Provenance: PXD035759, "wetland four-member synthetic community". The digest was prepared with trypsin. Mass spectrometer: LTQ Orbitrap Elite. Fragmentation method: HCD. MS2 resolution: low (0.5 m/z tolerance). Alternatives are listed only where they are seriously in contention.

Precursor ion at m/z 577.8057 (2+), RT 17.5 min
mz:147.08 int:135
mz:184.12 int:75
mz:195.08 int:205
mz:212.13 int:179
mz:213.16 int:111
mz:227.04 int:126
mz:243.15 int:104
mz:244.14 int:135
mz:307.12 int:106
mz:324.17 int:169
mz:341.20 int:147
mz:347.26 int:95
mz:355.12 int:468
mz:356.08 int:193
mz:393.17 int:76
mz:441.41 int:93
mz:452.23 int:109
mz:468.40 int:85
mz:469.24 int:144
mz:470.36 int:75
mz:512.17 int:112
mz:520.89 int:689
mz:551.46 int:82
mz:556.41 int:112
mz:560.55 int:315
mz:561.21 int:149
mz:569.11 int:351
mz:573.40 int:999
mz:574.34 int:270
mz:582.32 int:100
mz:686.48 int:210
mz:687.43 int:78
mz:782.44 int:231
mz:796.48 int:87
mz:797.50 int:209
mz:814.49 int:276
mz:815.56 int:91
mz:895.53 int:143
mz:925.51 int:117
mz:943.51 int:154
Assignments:
147.08 y1
347.26 y3
573.40 y5
686.48 y6
814.49 y7
943.51 y8
520.89 y9 2+
212.13 b2
341.20 b3
469.24 b4
582.32 b5
796.48 y7-H2O
797.50 y7-NH3
925.51 y8-H2O
195.08 b2-NH3
324.17 b3-NH3
452.23 b4-NH3
184.12 a2
569.11 precursor-H2O 2+
574.34 y5 isotope
687.43 y6 isotope
815.56 y7 isotope
ID: NPEQIPETVK
Posterior probability: 99%
Also possible: none
Modifications: none | Molecular formula: C50H83N13O18 | Calculated mass: 1153.5979 Da | Mass error: -0.9 ppm | Bonds covered: 7 of 9 | Observed mass: 1153.597 Da